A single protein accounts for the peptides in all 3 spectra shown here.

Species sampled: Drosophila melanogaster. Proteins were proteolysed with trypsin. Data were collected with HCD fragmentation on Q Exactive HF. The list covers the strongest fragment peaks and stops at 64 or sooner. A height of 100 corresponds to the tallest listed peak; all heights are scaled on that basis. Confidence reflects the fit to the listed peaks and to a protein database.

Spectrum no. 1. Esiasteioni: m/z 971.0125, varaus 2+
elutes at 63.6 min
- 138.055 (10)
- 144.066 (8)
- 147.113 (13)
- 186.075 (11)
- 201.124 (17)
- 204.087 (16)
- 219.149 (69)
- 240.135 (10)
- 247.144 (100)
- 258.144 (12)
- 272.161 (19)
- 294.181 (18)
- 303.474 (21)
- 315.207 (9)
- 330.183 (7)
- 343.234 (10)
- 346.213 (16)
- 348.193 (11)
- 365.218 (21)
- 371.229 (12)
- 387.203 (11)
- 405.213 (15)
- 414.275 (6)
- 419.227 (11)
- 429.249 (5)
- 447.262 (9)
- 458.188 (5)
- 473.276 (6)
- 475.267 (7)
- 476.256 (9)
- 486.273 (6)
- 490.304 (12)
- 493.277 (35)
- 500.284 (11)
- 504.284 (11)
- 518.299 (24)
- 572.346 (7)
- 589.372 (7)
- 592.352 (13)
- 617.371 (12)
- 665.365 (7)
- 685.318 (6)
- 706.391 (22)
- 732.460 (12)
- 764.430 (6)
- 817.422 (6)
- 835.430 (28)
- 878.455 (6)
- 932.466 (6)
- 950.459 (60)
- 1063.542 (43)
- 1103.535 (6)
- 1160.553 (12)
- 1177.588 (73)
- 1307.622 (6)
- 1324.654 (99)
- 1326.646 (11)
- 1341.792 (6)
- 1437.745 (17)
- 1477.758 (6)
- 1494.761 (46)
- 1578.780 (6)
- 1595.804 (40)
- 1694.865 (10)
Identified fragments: y1 = 147.113; y2 = 294.181; y3 = 365.218; y4 = 493.277; y5 = 592.352; y6 = 706.391; y7 = 835.430; y8 = 950.459; y9 = 1063.542; y10 = 1177.588; y11 = 1324.654; y12 = 1437.745; y13 = 1494.761; y14 = 1595.804; y15 = 1694.865; b2 = 247.144; b3 = 346.213; b4 = 447.262; b5 = 504.284; b6 = 617.371; b7 = 764.430; y3-NH3 = 348.193; y4-H2O = 475.267; y4-NH3 = 476.256; y7-H2O = 817.422; y10-NH3 = 1160.553; y11-NH3 = 1307.622; y14-NH3 = 1578.780; b4-H2O = 429.249; b5-H2O = 486.273; a2 = 219.149; a6 = 589.372; internal VT = 201.124; internal VTG-H2O = 240.135; internal VTG = 258.144; internal TGL = 272.161; internal VTGL = 371.229; internal FVTG = 405.213; internal TGLF = 419.227; internal DENV = 458.188
Candidate sequences:
* VFVTGLFNLDENVQAFK [0.99]

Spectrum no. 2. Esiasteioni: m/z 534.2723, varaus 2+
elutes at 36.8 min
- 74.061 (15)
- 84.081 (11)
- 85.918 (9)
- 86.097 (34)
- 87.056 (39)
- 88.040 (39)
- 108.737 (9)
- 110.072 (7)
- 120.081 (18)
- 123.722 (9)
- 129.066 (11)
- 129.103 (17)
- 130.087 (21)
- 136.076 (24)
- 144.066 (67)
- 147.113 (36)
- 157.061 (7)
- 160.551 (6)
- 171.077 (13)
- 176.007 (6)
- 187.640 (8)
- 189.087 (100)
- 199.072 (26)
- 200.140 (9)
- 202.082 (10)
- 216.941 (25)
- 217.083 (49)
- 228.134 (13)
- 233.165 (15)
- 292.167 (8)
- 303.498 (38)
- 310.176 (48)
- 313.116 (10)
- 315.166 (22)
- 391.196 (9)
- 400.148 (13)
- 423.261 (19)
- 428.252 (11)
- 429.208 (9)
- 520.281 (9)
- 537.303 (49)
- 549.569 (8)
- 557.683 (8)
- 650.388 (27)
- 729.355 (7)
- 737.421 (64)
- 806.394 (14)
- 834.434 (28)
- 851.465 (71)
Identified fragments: y1 = 147.113; y2 = 310.176; y3 = 423.261; y4 = 537.303; y5 = 650.388; y6 = 737.421; y7 = 851.465; b2 = 217.083; y1-H2O = 129.103; y1-NH3 = 130.087; y2-H2O = 292.167; y4-NH3 = 520.281; y7-NH3 = 834.434; b2-H2O = 199.072; b3-H2O = 313.116; b4-H2O = 400.148; a1 = 88.040; a2 = 189.087; internal IN-CO = 200.140; internal NS = 202.082; internal IN = 228.134; internal NSI = 315.166; internal NLY = 391.196; internal SINL = 428.252; internal NSIN = 429.208; immonium T = 74.061; immonium K-NH3 = 84.081; immonium L/I = 86.097; immonium N = 87.056; immonium Y = 136.076
Candidate sequences:
* DTNSINLYK [0.99]

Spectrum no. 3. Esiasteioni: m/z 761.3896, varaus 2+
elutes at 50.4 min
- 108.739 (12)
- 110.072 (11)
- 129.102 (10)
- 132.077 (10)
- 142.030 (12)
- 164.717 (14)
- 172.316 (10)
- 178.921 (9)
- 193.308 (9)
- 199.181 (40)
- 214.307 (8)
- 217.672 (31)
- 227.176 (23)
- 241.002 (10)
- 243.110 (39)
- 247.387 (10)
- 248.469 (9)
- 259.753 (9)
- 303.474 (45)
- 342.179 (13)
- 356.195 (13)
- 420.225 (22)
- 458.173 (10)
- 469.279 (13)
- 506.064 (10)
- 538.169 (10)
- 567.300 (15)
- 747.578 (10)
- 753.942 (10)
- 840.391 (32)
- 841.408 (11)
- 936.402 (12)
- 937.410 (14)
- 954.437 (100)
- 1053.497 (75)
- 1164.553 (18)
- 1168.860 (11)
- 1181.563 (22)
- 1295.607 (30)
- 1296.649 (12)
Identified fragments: y3 = 420.225; y4 = 567.300; y7 = 840.391; y8 = 954.437; y9 = 1053.497; y10 = 1181.563; y11 = 1295.607; b2 = 227.176; b4 = 469.279; y1-H2O = 129.102; y8-NH3 = 937.410; a2 = 199.181; internal NQ = 243.110; internal NQV = 342.179; internal LNQ = 356.195
Candidate sequences:
* LLNQVNGSEFSWK [0.99]

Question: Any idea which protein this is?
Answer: Exportin-1 (emb, Q9TVM2).

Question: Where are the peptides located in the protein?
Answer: DTNSINLYK (439-447), LLNQVNGSEFSWK (472-484), VFVTGLFNLDENVQAFK (987-1003).

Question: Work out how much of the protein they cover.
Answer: The sequence coverage is 39 of 1063 residues, equal to 4%.